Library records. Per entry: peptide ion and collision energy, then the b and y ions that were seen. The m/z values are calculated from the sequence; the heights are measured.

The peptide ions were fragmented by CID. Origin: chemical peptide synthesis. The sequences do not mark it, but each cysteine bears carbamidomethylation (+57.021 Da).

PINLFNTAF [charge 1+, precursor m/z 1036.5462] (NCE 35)
325.187 (129) <b3> / 438.271 (226) <b4> / 452.214 (32) <y4> / 585.340 (354) <b5>
599.282 (64) <y5> / 699.382 (354) <b6> / 712.366 (75) <y6> / 800.430 (408) <b7>
826.409 (161) <y7> / 871.467 (999) <b8>

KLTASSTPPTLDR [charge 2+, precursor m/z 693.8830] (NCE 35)
242.186 (120) <b2> / 290.146 (40) <y2> / 343.234 (90) <b3> / 349.695 (30) <y6^2>
400.219 (20) <y7^2> / 403.230 (50) <y3> / 414.271 (120) <b4> / 443.735 (10) <y8^2>
487.251 (20) <y9^2> / 501.303 (110) <b5> / 504.278 (50) <y4> / 522.770 (20) <y10^2>
549.314 (10) <b11^2> / 573.293 (30) <y11^2> / 588.335 (160) <b6> / 601.330 (200) <y5>
606.827 (20) <b12^2> / 629.836 (70) <y12^2> / 698.383 (809) <y6> / 786.436 (40) <b8>
799.431 (579) <y7> / 886.463 (749) <y8> / 973.495 (939) <y9> / 984.536 (20) <b10>
1044.532 (470) <y10> / 1097.620 (40) <b11> / 1145.580 (999) <y11> / 1212.647 (250) <b12>
1258.664 (330) <y12>

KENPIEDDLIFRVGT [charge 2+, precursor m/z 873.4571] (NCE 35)
258.145 (30) <b2> / 372.188 (110) <b3> / 432.257 (200) <y4> / 469.241 (20) <b4>
579.325 (539) <y5> / 582.325 (60) <b5> / 582.798 (20) <y10^2> / 657.832 (20) <b11^2>
687.867 (120) <y12^2> / 692.409 (330) <y6> / 711.367 (170) <b6> / 735.883 (549) <b12^2>
744.888 (60) <y13^2> / 785.417 (390) <b13^2> / 805.493 (839) <y7> / 809.410 (70) <y14^2>
813.928 (250) <b14^2> / 826.394 (490) <b7> / 920.520 (809) <y8> / 941.421 (470) <b8>
1035.547 (639) <y9> / 1054.505 (120) <b9> / 1164.589 (549) <y10> / 1167.589 (270) <b10>
1277.674 (110) <y11> / 1314.658 (110) <b11> / 1374.726 (999) <y12> / 1470.759 (20) <b12>
1488.769 (340) <y13> / 1617.812 (160) <y14>

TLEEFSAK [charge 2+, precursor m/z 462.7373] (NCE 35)
215.139 (280) <b2> / 305.182 (20) <y3> / 344.182 (40) <b3> / 412.213 (20) <y7^2>
452.250 (40) <y4> / 581.293 (100) <y5> / 710.336 (999) <y6> / 823.420 (10) <y7>

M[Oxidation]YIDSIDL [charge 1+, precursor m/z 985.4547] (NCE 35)
311.106 (80) <b2> / 360.213 (40) <y3> / 424.190 (260) <b3> / 539.217 (310) <b4>
562.272 (110) <y5> / 626.249 (280) <b5> / 675.356 (280) <y6> / 739.333 (599) <b6>
854.360 (999) <b7>

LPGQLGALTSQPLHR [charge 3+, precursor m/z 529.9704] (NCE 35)
175.119 (61) <y1> / 211.144 (30) <b2> / 261.661 (212) <y4^2> / 312.178 (91) <y2>
369.206 (91) <y6^2> / 396.224 (91) <b4> / 419.730 (91) <y7^2> / 425.262 (91) <y3>
509.308 (212) <b5> / 511.791 (908) <y9^2> / 522.315 (999) <y4> / 540.301 (151) <y10^2>
566.330 (30) <b6> / 596.844 (212) <y11^2> / 637.367 (182) <b7> / 650.373 (121) <y5>
660.873 (61) <y12^2> / 689.383 (999) <y13^2> / 707.396 (61) <b14^2> / 737.405 (484) <y6>
750.451 (363) <b8> / 838.453 (61) <y7> / 851.499 (121) <b9> / 1066.589 (30) <b11>

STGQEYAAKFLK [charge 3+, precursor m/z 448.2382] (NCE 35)
189.087 (115) <b2> / 420.753 (69) <y7^2> / 485.274 (34) <y8^2> / 542.259 (57) <b10^2>
549.303 (34) <y9^2> / 577.814 (999) <y10^2> / 598.801 (11) <b11^2> / 628.338 (46) <y11^2>

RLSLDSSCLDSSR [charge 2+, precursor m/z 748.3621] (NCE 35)
262.151 (34) <y2> / 270.192 (115) <b2> / 349.183 (539) <y3> / 357.224 (23) <b3>
369.166 (69) <y6^2> / 460.219 (34) <b8^2> / 464.210 (23) <y4> / 470.309 (69) <b4>
513.711 (57) <y9^2> / 516.761 (46) <b9^2> / 570.253 (23) <y10^2> / 574.274 (57) <b10^2>
577.294 (11) <y5> / 585.336 (999) <b5> / 613.770 (126) <y11^2> / 617.790 (69) <b11^2>
661.306 (69) <b12^2> / 670.312 (34) <y12^2> / 672.367 (46) <b6> / 737.325 (23) <y6>
759.400 (11) <b7> / 824.357 (34) <y7> / 911.389 (999) <y8> / 919.430 (34) <b8>
1026.416 (57) <y9> / 1032.514 (46) <b9> / 1139.500 (23) <y10> / 1147.541 (827) <b10>
1226.532 (126) <y11> / 1234.573 (57) <b11> / 1321.605 (69) <b12> / 1339.616 (80) <y12>

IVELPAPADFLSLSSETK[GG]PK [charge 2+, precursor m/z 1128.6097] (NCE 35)
342.202 (60) <b3> / 455.286 (100) <b4> / 486.303 (40) <y3> / 587.351 (60) <y4>
623.376 (70) <b6> / 675.867 (20) <y11^2> / 716.394 (40) <y5> / 733.380 (20) <y12^2>
791.466 (30) <b8> / 803.426 (60) <y6> / 817.425 (220) <y14^2> / 890.458 (280) <y7>
901.470 (999) <y16^2> / 906.493 (50) <b9> / 958.012 (410) <y17^2> / 1003.542 (80) <y8>
1007.031 (10) <b18^2> / 1022.534 (140) <y18^2> / 1053.562 (40) <b10> / 1055.557 (10) <b19^2>
1072.068 (20) <y19^2> / 1090.574 (150) <y9> / 1166.646 (40) <b11> / 1203.658 (50) <y10>
1253.678 (20) <b12> / 1350.726 (140) <y11> / 1366.762 (40) <b13> / 1465.753 (60) <y12>
1633.843 (310) <y14> / 1704.880 (30) <y15> / 1801.933 (460) <y16>

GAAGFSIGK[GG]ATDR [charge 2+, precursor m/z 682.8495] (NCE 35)
257.124 (30) <b4> / 290.146 (50) <y2> / 391.194 (130) <y3> / 404.193 (100) <b5>
437.741 (20) <y7^2> / 462.231 (340) <y4> / 481.257 (50) <y8^2> / 491.225 (60) <b6>
554.791 (120) <y9^2> / 583.302 (270) <y10^2> / 604.309 (80) <b7> / 618.820 (290) <y11^2>
654.339 (60) <y12^2> / 661.330 (30) <b8> / 704.369 (170) <y5> / 761.390 (999) <y6>
874.474 (300) <y7> / 903.468 (210) <b9> / 961.506 (599) <y8> / 974.505 (100) <b10>
1075.553 (50) <b11> / 1108.575 (60) <y9> / 1165.596 (40) <y10> / 1190.580 (60) <b12>

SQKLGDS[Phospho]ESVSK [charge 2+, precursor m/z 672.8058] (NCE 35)
216.098 (310) <b2> / 234.145 (230) <y2> / 315.166 (60) <b6^2> / 333.213 (80) <y3>
344.193 (260) <b3> / 358.647 (10) <y6^2> / 398.665 (30) <b7^2> / 420.245 (360) <y4>
457.277 (839) <b4> / 463.187 (10) <b8^2> / 501.213 (30) <y9^2> / 514.298 (120) <b5>
549.288 (260) <y5> / 556.237 (90) <b10^2> / 565.260 (999) <y10^2> / 599.753 (70) <b11^2>
629.325 (729) <b6> / 716.286 (579) <y6> / 796.324 (50) <b7> / 831.313 (80) <y7>
888.335 (899) <y8> / 925.366 (70) <b8> / 1001.419 (689) <y9> / 1012.398 (40) <b9>
1111.467 (160) <b10> / 1129.514 (220) <y10> / 1198.499 (80) <b11>